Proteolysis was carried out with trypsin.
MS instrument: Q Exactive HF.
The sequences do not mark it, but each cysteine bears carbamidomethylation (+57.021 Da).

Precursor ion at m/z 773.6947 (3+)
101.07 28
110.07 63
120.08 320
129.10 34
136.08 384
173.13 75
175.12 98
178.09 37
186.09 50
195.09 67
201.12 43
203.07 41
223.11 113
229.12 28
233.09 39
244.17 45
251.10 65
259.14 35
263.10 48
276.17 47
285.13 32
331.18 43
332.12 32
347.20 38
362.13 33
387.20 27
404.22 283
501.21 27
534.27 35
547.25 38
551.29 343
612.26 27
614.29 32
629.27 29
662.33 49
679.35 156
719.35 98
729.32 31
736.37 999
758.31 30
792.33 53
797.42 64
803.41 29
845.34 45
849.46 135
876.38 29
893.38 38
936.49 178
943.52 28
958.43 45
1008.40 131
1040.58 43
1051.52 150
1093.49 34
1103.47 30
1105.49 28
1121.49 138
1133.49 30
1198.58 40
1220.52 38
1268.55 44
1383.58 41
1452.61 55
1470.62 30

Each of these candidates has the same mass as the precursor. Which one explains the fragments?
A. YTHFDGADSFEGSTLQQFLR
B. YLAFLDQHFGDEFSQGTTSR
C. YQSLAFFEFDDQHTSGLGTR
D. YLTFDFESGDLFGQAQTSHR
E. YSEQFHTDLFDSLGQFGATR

E

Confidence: 99%
Interpreted peaks: 175.12 is y1; 276.17 is y2; 347.20 is y3; 404.22 is y4; 551.29 is y5; 679.35 is y6; 736.37 is y7; 849.46 is y8; 936.49 is y9; 1051.52 is y10; 1198.58 is y11; 251.10 is b2; 792.33 is b6; 893.38 is b7; 1008.40 is b8; 1121.49 is b9; 1268.55 is b10; 1383.58 is b11; 1470.62 is b12; 958.43 is b16 2+; 259.14 is y2-NH3; 387.20 is y4-NH3; 534.27 is y5-NH3; 662.33 is y6-NH3; 331.18 is y6-H2O 2+; 719.35 is y7-NH3; 233.09 is b2-H2O; 362.13 is b3-H2O; 1103.47 is b9-H2O; 1452.61 is b12-H2O; 876.38 is b15-NH3 2+; 223.11 is a2; 1093.49 is a9; 173.13 is int SL-CO; 186.09 is int GQ; 201.12 is int SL; 203.07 is int DS; 229.12 is int DL; 263.10 is int FD; 285.13 is int FH; 501.21 is int FHTD; 101.07 is Q immonium; 110.07 is H immonium; 120.08 is F immonium; 136.08 is Y immonium